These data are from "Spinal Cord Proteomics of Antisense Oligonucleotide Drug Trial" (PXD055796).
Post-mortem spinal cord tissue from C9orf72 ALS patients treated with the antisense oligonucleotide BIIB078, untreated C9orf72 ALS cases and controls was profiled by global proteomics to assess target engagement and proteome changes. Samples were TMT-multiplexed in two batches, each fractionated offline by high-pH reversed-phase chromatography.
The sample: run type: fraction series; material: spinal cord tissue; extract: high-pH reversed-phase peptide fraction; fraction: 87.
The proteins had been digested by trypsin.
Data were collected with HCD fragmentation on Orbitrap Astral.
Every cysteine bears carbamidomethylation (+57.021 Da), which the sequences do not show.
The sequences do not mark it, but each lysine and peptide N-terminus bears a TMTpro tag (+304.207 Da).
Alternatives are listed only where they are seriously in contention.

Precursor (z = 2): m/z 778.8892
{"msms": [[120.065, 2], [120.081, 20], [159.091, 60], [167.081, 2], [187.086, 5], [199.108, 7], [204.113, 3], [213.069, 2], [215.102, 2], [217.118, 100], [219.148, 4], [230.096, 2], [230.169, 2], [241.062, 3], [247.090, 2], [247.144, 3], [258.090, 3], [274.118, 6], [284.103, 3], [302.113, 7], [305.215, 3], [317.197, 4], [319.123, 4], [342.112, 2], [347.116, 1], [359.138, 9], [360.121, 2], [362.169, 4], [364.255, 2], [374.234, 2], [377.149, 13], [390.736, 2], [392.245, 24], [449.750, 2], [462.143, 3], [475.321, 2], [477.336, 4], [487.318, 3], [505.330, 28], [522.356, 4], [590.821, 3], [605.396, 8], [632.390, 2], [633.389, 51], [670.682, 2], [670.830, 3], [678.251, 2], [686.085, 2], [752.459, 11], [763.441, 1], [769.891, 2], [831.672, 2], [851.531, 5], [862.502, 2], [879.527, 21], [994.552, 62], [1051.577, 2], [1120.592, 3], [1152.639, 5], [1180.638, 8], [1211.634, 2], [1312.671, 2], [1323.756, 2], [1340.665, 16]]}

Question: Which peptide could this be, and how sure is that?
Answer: SIQFVDWCPT (very strong, 99%)

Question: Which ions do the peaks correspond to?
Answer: 120.065 is y1; 120.081 is imm. F; 159.091 is imm. W; 199.108 is y2-H2O; 215.102 is internal VD; 217.118 is y2; 219.148 is internal FV-CO; 230.096 is internal CP-CO; 247.144 is internal FV; 258.090 is internal CP; 274.118 is internal DW-CO; 302.113 is internal DW; 305.215 is intact tag; 319.123 is internal WC-CO; 347.116 is internal WC; 359.138 is y3-H2O; 362.169 is internal FVD; 364.255 is a1; 377.149 is y3; 392.245 is b1; 462.143 is internal DWC; 477.336 is a2; 487.318 is b2-H2O; 505.330 is b2; 605.396 is a3; 633.389 is b3; 678.251 is y5; 769.891 is precursor-H2O++; 851.531 is a5; 862.502 is b5-NH3; 879.527 is b5; 994.552 is b6; 1152.639 is a7; 1180.638 is b7; 1312.671 is a8; 1340.665 is b8

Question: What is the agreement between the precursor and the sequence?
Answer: The expected m/z is 778.8906, making the error -1.7 ppm.

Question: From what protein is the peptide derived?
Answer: Tubulin alpha-1B chain (TUBA1B, P68363), residues 340 to 349 (other genes whose proteins hold it: 1).